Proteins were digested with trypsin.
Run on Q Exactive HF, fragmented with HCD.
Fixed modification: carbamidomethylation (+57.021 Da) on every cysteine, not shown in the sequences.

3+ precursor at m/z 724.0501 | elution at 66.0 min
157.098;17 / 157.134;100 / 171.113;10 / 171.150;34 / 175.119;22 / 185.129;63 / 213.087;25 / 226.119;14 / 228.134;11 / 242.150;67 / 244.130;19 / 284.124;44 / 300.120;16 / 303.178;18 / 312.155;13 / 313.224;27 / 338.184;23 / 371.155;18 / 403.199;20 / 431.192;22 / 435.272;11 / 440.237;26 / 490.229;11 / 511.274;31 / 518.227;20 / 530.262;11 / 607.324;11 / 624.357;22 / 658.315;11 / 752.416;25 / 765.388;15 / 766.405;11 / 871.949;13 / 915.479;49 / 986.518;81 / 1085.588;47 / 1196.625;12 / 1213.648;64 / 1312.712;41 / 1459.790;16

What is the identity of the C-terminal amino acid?
Residue: arginine (R).

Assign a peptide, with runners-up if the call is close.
{"ALGVSPDAFVQVAYQLAHQR": "good"}

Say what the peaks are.
175.119 y1 +R, 303.178 y2 +Q, 440.237 y3 +H, 511.274 y4 +A, 624.357 y5 +L, 752.416 y6 +Q, 915.479 y7 +Y, 986.518 y8 +A, 1085.588 y9 +V, 1213.648 y10 +Q, 607.324 y10 2+, 1312.712 y11 +V, 1459.790 y12 +F, 871.949 y15 2+ +PDA, 185.129 b2 +AL, 242.150 b3 +G, 1196.625 y10-NH3, 157.134 a2, 157.098 int. GV, 171.113 int. LG, 213.087 int. PD, 226.119 int. GVS-H2O, 228.134 int. VQ, 244.130 int. GVS, 284.124 int. PDA, 300.120 int. SPD, 371.155 int. SPDA, 431.192 int. PDAF, 530.262 int. PDAFV